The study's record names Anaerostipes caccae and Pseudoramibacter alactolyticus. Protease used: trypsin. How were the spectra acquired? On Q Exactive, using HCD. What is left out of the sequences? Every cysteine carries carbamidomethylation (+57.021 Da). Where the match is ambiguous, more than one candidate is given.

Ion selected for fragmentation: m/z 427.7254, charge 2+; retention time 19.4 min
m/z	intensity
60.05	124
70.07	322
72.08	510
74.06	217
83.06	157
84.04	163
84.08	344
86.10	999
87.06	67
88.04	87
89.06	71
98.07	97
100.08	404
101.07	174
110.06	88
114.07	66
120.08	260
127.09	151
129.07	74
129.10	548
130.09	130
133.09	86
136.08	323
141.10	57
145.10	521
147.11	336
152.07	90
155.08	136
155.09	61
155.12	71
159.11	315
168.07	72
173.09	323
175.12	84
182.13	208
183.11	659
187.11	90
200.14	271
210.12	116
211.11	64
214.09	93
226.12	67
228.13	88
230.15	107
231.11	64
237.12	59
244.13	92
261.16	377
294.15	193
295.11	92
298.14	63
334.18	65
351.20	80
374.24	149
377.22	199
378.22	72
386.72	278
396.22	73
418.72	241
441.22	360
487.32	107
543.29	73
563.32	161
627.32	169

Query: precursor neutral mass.
853.436 Da, calculated as (m/z − 1.00728) × 2.

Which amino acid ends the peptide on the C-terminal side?
K = lysine.

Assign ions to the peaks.
147.11	y1
294.15	y2
441.22	y3
627.32	y5
228.13	b2
129.10	y1-H2O
130.09	y1-NH3
230.15	y2-CH4SO
377.22	y3-CH4SO
563.32	y5-CH4SO
210.12	b2-H2O
211.11	b2-NH3
298.14	b3-NH3
396.22	b4-H2O
543.29	b5-H2O
101.07	a1
200.14	a2
418.72	precursor-H2O++
334.18	internal SVF
60.05	S immonium
72.08	V immonium
84.04	Q-NH3 immonium
84.08	K-NH3 immonium
120.08	F immonium

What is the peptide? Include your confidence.
1. QVSVFM(ox)K, 99%

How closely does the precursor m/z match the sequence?
The theoretical m/z is 427.7257, which gives an error of -0.6 ppm.

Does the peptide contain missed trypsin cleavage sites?
None present.